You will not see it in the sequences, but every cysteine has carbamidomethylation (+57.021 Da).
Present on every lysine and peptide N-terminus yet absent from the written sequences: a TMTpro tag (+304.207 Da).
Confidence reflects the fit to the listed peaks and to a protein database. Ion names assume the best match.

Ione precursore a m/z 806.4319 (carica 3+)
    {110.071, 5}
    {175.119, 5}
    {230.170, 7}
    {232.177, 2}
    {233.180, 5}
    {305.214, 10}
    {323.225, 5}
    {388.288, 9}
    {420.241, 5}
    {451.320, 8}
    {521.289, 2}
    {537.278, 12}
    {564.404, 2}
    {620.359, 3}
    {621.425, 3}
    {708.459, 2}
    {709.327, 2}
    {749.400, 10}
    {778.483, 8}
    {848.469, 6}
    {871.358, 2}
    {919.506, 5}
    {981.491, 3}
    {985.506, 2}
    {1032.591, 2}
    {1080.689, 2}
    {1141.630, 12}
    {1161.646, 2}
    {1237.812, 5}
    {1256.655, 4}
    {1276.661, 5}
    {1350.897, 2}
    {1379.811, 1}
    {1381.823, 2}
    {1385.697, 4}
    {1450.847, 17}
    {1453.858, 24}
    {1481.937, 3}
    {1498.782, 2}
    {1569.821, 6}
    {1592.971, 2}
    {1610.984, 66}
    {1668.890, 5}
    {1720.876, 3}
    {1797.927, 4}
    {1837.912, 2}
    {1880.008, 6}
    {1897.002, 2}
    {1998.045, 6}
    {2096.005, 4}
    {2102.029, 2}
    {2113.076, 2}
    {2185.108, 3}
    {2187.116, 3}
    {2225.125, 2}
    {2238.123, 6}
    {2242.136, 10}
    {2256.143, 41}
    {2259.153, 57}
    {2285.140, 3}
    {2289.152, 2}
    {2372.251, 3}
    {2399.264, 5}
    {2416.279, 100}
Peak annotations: [(175.119, "y1 +R"), (537.278, "y4 +NTF"), (709.327, "y6 +GD"), (1141.630, "y7 +K"), (1256.655, "y8 +D"), (1385.697, "y9 +E"), (1498.782, "y10 +L"), (1569.821, "y11 +A"), (1668.890, "y12 +V"), (1797.927, "y13 +E"), (1897.002, "y14 +V"), (1998.045, "y15 +T"), (420.241, "b1 +D"), (521.289, "b2 +T"), (620.359, "b3 +V"), (749.400, "b4 +E"), (848.469, "b5 +V"), (919.506, "b6 +A"), (1032.591, "b7 +L"), (1276.661, "b9 +ED"), (305.214, "tag ion")]
Sequences that fit:
1) DTVEVALEDKGDNTFR: 0.99
Theoretical neutral mass: 2416.2731 Da
Explained intensity: 20%
Backbone bonds with an ion: 12 of 15
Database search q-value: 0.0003
Protein match: Filamin-C (Flnc, D3ZHA0)
Position in protein: 423-438
Protein's organism: Rattus norvegicus

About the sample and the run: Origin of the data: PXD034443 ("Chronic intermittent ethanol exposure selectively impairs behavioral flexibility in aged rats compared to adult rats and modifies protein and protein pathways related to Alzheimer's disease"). Species: Rattus norvegicus. Sample conditions: material: hippocampus; time: aged (70 weeks old at start); tmt mix: ethanol gavage and water gavage rats; fraction: 15. The proteins were cleaved with trypsin. Measured on Q Exactive HF.